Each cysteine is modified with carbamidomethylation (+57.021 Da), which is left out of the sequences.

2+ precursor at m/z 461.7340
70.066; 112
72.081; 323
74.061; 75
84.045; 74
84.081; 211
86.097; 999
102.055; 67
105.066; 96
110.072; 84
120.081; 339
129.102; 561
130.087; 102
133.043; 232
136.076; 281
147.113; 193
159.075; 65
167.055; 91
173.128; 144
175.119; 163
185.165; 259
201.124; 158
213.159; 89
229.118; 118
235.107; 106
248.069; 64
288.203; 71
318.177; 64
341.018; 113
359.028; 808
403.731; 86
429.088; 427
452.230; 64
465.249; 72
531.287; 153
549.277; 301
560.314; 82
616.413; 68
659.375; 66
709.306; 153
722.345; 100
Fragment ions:
y1 +K: 147.11
y4 +GGG: 318.18
y5 +F: 465.25
y8 +GEA: 722.35
b2 +LS: 201.12
y1-18: 129.10
y1-17: 130.09
a2: 173.13
Imm-E-18: 84.05
Imm-K-17: 84.08
Imm-L/I: 86.10
Imm-E: 102.06
Imm-F: 120.08
Possible peptides:
  LSGEAFGGGK	probable
Molecular formula: C40H63N11O14; Intensity explained: 40%; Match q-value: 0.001; Order taken from the database: L1-S2, G3-A5

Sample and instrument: Cleaved with trypsin.